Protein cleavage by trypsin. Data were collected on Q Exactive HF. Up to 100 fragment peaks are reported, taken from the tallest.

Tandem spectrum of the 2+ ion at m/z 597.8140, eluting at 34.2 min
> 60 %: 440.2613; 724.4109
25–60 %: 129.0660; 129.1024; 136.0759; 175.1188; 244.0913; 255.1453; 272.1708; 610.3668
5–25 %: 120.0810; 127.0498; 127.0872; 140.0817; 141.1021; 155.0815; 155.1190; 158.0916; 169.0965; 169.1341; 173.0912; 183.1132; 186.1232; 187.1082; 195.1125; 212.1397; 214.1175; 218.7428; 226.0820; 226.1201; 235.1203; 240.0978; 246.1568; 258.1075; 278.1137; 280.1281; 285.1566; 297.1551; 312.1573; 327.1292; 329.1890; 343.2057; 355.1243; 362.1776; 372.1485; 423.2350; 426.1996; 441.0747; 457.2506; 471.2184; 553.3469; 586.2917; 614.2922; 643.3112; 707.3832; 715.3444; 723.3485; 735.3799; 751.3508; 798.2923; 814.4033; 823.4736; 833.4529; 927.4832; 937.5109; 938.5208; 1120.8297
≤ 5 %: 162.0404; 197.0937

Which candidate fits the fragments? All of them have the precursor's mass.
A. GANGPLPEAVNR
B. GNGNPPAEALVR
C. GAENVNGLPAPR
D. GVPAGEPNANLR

It's C: GAENVNGLPAPR. Matched b and y ions by option: 2 for A, 1 for B, 13 for C and 1 for D.

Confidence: firm
Marked peaks: y1+ +R 175.1188; y2+ +P 272.1708; y3+ +A 343.2057; y4+ +P 440.2613; y5+ +L 553.3469; y6+ +G 610.3668; y7+ +N 724.4109; y8+ +V 823.4736; y9+ +N 937.5109; b2+ +GA 129.0660; b3+ +E 258.1075; b4+ +N 372.1485; b5+ +V 471.2184; y1-NH3+ 158.0916; y2-NH3+ 255.1453; y4-NH3+ 423.2350; y7-NH3+ 707.3832; b3-H2O+ 240.0978; b4-NH3+ 355.1243; internal PA-CO 141.1021; internal PA 169.0965; internal NV-CO 186.1232; internal NV 214.1175; internal EN-H2O 226.0820; internal EN 244.0913; internal NGL 285.1566; y9+ isotope 938.5208
Probably co-isolated: EAERQHIIVEEQGPR (3+, m/z 597.64): y4+ 457.2506; y5+ 586.2917; b6+ 751.3508; y7+ 814.4033; y8+ 927.4832